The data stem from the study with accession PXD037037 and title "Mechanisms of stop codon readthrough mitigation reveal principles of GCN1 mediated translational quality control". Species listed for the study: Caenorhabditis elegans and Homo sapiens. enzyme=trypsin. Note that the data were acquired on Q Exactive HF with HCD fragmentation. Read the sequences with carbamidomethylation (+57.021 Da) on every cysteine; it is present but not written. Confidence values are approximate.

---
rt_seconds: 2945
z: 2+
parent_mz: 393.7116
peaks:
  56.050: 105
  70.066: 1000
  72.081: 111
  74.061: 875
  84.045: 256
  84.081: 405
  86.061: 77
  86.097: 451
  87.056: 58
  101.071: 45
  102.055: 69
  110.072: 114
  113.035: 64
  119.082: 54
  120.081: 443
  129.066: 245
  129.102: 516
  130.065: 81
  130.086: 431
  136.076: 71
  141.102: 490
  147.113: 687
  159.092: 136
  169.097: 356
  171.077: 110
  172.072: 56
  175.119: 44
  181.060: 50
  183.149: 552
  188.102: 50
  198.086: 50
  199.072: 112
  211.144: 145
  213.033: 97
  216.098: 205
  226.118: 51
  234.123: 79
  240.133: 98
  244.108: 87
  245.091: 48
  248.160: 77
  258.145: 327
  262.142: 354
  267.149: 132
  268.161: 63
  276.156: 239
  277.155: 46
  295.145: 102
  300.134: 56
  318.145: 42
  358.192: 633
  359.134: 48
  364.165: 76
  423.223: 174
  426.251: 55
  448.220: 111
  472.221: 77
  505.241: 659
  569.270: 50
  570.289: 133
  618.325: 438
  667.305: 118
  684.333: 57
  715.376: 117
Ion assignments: y1 = 147.113, y2 = 262.142, y3 = 448.220, y4 = 505.241, y5 = 618.325, y6 = 715.376, y6++ = 358.192, b2 = 169.097, y1-H2O = 129.102, y1-NH3 = 130.086, a2 = 141.102, int(PI-CO) = 183.149, int(PI) = 211.144, int(GW) = 244.108, int(GWD) = 359.134, int(IGWD) = 472.221, int(PIGWD) = 569.270, imm P = 70.066, imm K-NH3 = 84.081, imm L/I = 86.097, imm W = 159.092
Peptide call: APIGWDK (very strong)
Modifications: none
Chemical formula: C37H55N9O10
Backbone bonds with an ion: 6 of 6
Species: Caenorhabditis elegans
Precursor neutral mass: 785.409 Da
Residues whose order the peaks leave open: none